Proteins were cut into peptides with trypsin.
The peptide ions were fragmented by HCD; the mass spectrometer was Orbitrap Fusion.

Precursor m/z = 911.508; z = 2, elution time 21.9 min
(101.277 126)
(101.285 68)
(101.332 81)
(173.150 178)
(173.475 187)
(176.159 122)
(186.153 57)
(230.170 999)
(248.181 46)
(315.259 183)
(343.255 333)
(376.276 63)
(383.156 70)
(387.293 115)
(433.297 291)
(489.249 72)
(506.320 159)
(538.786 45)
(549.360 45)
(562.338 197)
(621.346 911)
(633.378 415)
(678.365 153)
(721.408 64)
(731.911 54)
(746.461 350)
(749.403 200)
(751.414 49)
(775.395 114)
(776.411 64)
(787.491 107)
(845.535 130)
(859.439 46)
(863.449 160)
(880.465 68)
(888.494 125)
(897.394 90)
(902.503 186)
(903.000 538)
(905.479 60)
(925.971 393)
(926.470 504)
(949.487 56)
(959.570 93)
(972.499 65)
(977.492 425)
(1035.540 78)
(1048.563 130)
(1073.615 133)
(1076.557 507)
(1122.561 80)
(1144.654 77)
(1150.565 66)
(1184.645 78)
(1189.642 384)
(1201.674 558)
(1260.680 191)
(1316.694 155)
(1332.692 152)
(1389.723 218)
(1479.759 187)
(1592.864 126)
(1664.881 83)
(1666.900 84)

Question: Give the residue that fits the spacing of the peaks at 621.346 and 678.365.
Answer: A gap of 57.019 fits glycine (G), residue mass 57.021.

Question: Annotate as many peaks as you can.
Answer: 376.28 -> y1 +K[TMT6plex] | 562.34 -> y2 +E[Carbamidomethyl] | 633.38 -> y3 +A | 746.46 -> y4 +I | 845.54 -> y5 +V | 959.57 -> y6 +N | 1073.62 -> y7 +N | 1144.65 -> y8 +A | 1201.67 -> y9 +G | 1316.69 -> y10 +D | 1479.76 -> y11 +Y | 343.26 -> b1 +[TMT6plex]-L | 506.32 -> b2 +Y | 621.35 -> b3 +D | 678.37 -> b4 +G | 749.40 -> b5 +A | 863.45 -> b6 +N | 977.49 -> b7 +N | 1076.56 -> b8 +V | 1189.64 -> b9 +I | 1260.68 -> b10 +A | 1184.65 -> y9-NH3 | 315.26 -> a1 | 721.41 -> a5 | 1048.56 -> a8 | 902.50 -> p-H2O++ | 903.00 -> p-NH3++ | 230.17 -> intact tag

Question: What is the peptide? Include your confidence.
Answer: [TMT6plex]-LYDGANNVIAE[Carbamidomethyl]K[TMT6plex] [highly likely]

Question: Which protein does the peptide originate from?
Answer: Mastigoneme-like protein (Q8LRM7), residues 363 to 374 (not unique: other genes encoding it, 1).

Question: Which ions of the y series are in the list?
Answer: y1, y2, y3, y4, y5, y6, y7, y8, y9, y10 and y11.

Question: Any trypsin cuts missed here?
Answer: No missed cleavages.